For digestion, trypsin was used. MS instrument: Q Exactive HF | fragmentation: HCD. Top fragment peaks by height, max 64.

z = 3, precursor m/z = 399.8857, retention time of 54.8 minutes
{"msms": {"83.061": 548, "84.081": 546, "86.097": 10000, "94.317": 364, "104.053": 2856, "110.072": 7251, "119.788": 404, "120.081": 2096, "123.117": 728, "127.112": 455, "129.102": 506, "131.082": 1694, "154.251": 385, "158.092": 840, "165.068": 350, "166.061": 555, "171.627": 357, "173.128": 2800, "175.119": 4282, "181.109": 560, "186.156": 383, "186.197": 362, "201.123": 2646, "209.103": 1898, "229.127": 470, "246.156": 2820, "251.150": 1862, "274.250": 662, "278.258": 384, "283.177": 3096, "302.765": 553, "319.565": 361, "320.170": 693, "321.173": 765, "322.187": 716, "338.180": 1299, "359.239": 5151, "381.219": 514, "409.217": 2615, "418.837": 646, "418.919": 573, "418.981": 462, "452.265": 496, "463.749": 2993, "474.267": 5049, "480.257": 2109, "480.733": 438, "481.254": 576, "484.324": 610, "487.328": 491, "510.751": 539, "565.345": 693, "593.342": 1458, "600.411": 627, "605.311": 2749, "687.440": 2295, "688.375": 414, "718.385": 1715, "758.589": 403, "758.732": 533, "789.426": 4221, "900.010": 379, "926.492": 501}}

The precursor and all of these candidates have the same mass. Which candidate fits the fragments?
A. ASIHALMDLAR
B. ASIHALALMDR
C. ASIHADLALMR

Answer: A

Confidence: 0.99
Marked peaks:
- 86.097: Imm-L/I
- 104.053: Imm-M
- 110.072: Imm-H
- 131.082: a2
- 158.092: y1-NH3
- 173.128: int(SI-CO)
- 175.119: y1
- 181.109: int(HA-CO)
- 201.123: int(SI)
- 209.103: int(HA)
- 229.127: y2-NH3
- 246.156: y2
- 251.150: int(IH)
- 320.170: int(SIH-H2O)
- 322.187: int(IHA)
- 338.180: int(SIH)
- 359.239: y3
- 409.217: b4
- 452.265: a5
- 463.749: y8 2+
- 474.267: y4
- 480.257: b5
- 565.345: a6
- 593.342: b6
- 605.311: y5
- 718.385: y6
- 789.426: y7
- 926.492: y8